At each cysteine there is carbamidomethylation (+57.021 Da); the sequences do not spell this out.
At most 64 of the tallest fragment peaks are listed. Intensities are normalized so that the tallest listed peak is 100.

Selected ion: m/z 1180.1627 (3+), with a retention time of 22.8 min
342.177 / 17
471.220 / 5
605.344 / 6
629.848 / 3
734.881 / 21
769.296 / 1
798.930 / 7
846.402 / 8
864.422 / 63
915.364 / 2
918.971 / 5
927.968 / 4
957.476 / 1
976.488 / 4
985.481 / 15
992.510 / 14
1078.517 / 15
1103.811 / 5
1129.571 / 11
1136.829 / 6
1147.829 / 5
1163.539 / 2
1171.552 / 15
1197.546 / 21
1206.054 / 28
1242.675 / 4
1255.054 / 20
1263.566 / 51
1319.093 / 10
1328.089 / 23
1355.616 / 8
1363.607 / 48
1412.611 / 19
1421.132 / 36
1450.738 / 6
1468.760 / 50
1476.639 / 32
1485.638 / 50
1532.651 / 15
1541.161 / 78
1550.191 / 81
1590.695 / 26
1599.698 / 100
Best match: NQVEEDAEDS(+79.97)GEADDEEKPEIHKPGQNSFSK, probability 0.99
Modifications: phosphorylation on S10
Mass error: -0.9 ppm
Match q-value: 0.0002
Protein match: WD repeat and HMG-box DNA-binding protein 1 (WDHD1, O75717)
Location: 859-889
Observed mass: 3537.466 Da
Stretches of unproven order: N1-V3, E5-D6, A7-E8, G11-E12, A13-D14, P19-E20, P24-K31
Peak identities:
342.177,b(3)
471.220,b(4)
605.344,internal PEIHK
734.881,y(13)++
769.296,b(7)-NH3
798.930,y(14)++
846.402,y(8)-H2O
864.422,y(8)
915.364,b(8)
918.971,y(16)-H2O++
927.968,y(16)++
976.488,y(17)-H2O++
985.481,y(17)++
992.510,y(9)
1078.517,y(19)++
1129.571,y(10)
1171.552,y(21)++
1206.054,y(22)-H3PO4++
1242.675,y(11)
1255.054,y(22)++
1263.566,y(23)-H3PO4++
1328.089,y(24)-H3PO4++
1363.607,y(25)-H3PO4++
1412.611,y(25)++
1421.132,y(26)-H3PO4++
1450.738,y(13)-H2O
1468.760,y(13)
1485.638,y(27)-H3PO4++
1550.191,y(28)-H3PO4++
1599.698,y(29)-H3PO4++

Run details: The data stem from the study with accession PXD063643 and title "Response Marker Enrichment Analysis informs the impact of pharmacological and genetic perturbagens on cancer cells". Sampled organism(s): Homo sapiens. Experimental condition: strain: P31/FUJ; material: acute myeloid leukaemia cell line cells; health: acute myeloid leukaemia; treatment: cytarabine; dose: 2 µM; time: 24 h; extract: phosphopeptide enrichment (TiO2). The protease used was trypsin. The instrument in this experiment was Q Exactive.